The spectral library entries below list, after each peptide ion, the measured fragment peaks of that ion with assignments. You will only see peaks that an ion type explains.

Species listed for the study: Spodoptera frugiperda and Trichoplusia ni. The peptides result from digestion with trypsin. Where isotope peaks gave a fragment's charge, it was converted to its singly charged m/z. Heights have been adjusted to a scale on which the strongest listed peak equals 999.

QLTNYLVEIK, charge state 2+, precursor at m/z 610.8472
[
1) 129.102/921 (y_1-H2O)
2) 130.086/596 (y_1-NH3)
3) 136.076/553 (immonium Y)
4) 147.113/999 (y_1)
5) 214.155/645 (a_2)
6) 224.139/191 (b_2-H2O)
7) 225.123/379 (b_2-NH3)
8) 260.197/648 (y_2)
9) 342.201/259 (LVE internal)
10) 371.228/403 (y_3-H2O)
11) 379.160/257 (TNY internal)
12) 389.240/242 (y_3)
13) 391.199/190 (NYL internal)
14) 488.308/367 (y_4)
15) 601.391/249 (y_5)
16) 602.293/195 (b_5-H2O)
17) 603.279/235 (b_5-NH3)
18) 715.376/344 (b_6-H2O)
19) 764.457/201 (y_6)
20) 814.445/200 (b_7-H2O)
21) 878.495/166 (y_7)
22) 943.488/256 (b_8-H2O)
23) 979.545/208 (y_8)
]
Estimated probability: 0.99

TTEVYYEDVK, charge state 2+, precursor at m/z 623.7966
[
1) 129.102/991 (y_1-H2O)
2) 130.086/742 (y_1-NH3)
3) 136.076/999 (immonium Y)
4) 147.113/800 (y_1)
5) 175.107/218 (a_2)
6) 185.092/570 (b_2-H2O)
7) 203.103/670 (b_2)
8) 246.181/290 (y_2)
9) 314.135/260 (b_3-H2O)
10) 653.314/198 (y_5)
11) 816.377/283 (y_6)
]
Estimated probability: 0.99

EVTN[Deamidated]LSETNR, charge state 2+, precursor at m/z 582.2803
[
1) 158.092/97 (y_1-NH3)
2) 175.119/522 (y_1)
3) 189.087/90 (TN[Deamidated]-CO internal)
4) 199.071/95 (TN[Deamidated]-H2O internal)
5) 201.123/999 (a_2)
6) 211.108/161 (b_2-H2O)
7) 217.082/283 (TN[Deamidated] internal)
8) 229.118/200 (b_2)
9) 312.156/131 (b_3-H2O)
10) 390.211/157 (y_3)
11) 427.184/94 (b_4-H2O)
12) 519.252/224 (y_4)
13) 606.284/762 (y_5)
14) 719.368/455 (y_6)
15) 834.395/270 (y_7)
16) 917.429/69 (y_8-H2O)
17) 935.443/527 (y_8)
]
Estimated probability: 0.99

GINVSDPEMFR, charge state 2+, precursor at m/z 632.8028
[
1) 120.081/296 (immonium F)
2) 143.118/415 (a_2)
3) 158.092/43 (y_1-NH3)
4) 171.113/219 (b_2)
5) 175.119/212 (y_1)
6) 285.156/407 (b_3)
7) 301.152/46 (NVS internal)
8) 453.228/68 (y_3)
9) 679.323/999 (y_5)
10) 794.350/118 (y_6)
11) 881.382/523 (y_7)
12) 980.454/107 (y_8)
13) 1094.493/78 (y_9)
]
Estimated probability: 0.99